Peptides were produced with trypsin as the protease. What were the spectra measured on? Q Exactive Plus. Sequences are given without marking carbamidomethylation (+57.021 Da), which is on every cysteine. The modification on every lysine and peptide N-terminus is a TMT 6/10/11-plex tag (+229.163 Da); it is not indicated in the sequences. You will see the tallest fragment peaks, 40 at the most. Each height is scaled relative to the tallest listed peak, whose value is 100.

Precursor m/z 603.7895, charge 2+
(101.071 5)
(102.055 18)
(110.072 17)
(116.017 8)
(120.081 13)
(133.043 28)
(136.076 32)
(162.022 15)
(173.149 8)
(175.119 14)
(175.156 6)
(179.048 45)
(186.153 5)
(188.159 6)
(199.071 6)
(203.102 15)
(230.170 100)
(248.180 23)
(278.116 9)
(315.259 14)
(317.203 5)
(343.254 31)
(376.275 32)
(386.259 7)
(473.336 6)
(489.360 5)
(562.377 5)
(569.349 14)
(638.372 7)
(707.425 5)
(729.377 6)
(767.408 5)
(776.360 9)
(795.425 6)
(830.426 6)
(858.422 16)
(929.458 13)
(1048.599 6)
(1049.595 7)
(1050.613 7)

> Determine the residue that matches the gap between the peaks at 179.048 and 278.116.
Measured gap 99.068 versus residue mass 99.068: a match to valine (V).

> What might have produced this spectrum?
LPECEAVC (confidence 0.99)

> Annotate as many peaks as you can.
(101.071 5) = n/a
(102.055 18) = imm E
(110.072 17) = n/a
(116.017 8) = n/a
(120.081 13) = n/a
(133.043 28) = imm C(cam)
(136.076 32) = n/a
(162.022 15) = n/a
(173.149 8) = n/a
(175.119 14) = n/a
(175.156 6) = n/a
(179.048 45) = y1
(186.153 5) = n/a
(188.159 6) = n/a
(199.071 6) = n/a
(203.102 15) = n/a
(230.170 100) = cleaved tag
(248.180 23) = n/a
(278.116 9) = y2
(315.259 14) = a1
(317.203 5) = n/a
(343.254 31) = b1
(376.275 32) = n/a
(386.259 7) = n/a
(473.336 6) = n/a
(489.360 5) = n/a
(562.377 5) = n/a
(569.349 14) = b3
(638.372 7) = n/a
(707.425 5) = n/a
(729.377 6) = b4
(767.408 5) = n/a
(776.360 9) = n/a
(795.425 6) = n/a
(830.426 6) = a5
(858.422 16) = b5
(929.458 13) = b6
(1048.599 6) = n/a
(1049.595 7) = n/a
(1050.613 7) = n/a

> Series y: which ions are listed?
y1 and y2.

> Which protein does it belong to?
Haptoglobin (LOC100067869, F6XWM5), residues 102 to 109.